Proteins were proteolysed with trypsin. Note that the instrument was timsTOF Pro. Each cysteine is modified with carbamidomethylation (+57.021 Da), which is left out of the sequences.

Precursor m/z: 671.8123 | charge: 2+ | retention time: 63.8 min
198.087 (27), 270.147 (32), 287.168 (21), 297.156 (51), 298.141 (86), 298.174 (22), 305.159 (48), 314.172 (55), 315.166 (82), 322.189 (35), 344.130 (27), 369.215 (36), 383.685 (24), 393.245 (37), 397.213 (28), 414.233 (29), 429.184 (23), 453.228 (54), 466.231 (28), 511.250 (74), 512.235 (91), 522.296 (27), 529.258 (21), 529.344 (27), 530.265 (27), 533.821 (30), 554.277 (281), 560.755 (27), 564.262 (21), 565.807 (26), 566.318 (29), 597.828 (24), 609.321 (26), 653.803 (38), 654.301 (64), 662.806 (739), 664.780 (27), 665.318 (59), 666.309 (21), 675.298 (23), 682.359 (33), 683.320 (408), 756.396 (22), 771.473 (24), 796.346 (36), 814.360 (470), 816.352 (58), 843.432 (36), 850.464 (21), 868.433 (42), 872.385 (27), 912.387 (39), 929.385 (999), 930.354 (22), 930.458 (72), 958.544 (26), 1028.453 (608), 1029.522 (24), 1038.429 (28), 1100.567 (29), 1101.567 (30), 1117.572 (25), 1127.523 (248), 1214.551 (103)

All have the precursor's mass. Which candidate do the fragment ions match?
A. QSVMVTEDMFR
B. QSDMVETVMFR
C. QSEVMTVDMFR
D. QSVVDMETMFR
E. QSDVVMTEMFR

Final answer: D, QSVVDMETMFR.

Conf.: 0.99
Identified fragments: y7 = 929.385, prec-H2O++ = 662.806, y8 = 1028.453, y6 = 814.360, y5 = 683.320, y4 = 554.277, y9 = 1127.523, y10 = 1214.551, b5-NH3 = 512.235, b3-NH3 = 298.141, b3 = 315.166, b5-H2O = 511.250, internal-VVD = 314.172, y3 = 453.228, b3-H2O = 297.156, y2-NH3 = 305.159, y6-H2O = 796.346, y2 = 322.189, b4 = 414.233, b4-NH3 = 397.213, b8-H2O = 872.385, b2-H2O = 198.087, b5 = 529.258, a3 = 287.168, y9++ = 564.262